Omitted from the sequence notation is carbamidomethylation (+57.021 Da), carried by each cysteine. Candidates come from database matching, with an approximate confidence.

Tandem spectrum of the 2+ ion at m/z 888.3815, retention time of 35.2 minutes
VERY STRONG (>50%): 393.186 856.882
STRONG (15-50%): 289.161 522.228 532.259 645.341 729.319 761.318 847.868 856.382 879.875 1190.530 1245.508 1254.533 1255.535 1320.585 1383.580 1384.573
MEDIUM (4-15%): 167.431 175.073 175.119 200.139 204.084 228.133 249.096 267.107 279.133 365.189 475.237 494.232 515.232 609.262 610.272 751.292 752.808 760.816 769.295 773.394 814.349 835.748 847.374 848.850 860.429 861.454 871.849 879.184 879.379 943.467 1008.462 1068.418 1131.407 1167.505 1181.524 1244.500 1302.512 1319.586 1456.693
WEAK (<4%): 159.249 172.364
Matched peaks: y1 (175.119) | a2 (228.133) | int HE-H2O (249.096) | int HE (267.107) | y2 (289.161) | a3 (365.189) | b3 (393.186) | y3 (475.237) | a4 (494.232) | y4-NH3 (515.232) | b4 (522.228) | y4 (532.259) | b5 (609.262) | y5 (645.341) | b6-H2O (751.292) | y12²⁺ (760.816) | b6 (769.295) | y6 (773.394) | prec-CH4SO²⁺ (856.382) | y7 (860.429) | prec-H2O²⁺ (879.379) | prec-NH3²⁺ (879.875) | y8-CH4SO (943.467) | b9 (1131.407) | y9 (1167.505) | y10-CH4SO (1190.530) | b10 (1244.500) | y10 (1254.533) | y10+i (1255.535) | y11 (1383.580)
Suggested sequence: (fo)-NIHESCM(ox)SQIGWNR
Confidence in the match: fairly high
Modifications: formylation on the N-terminus and oxidation on M7
Species: Homo sapiens
Measured neutral mass: 1774.748 Da
Order taken from the database: N1-I2

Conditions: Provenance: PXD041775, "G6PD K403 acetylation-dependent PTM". The sample analysed here came from Homo sapiens. Conditions of this sample: strain: HEK293T; material: immunoprecipitated Flag-tagged G6PD (gel band); extract: anti-Flag immunoprecipitation, in-gel tryptic digest. Digested with trypsin. The mass spectrometer used was Q Exactive, with HCD as the fragmentation method.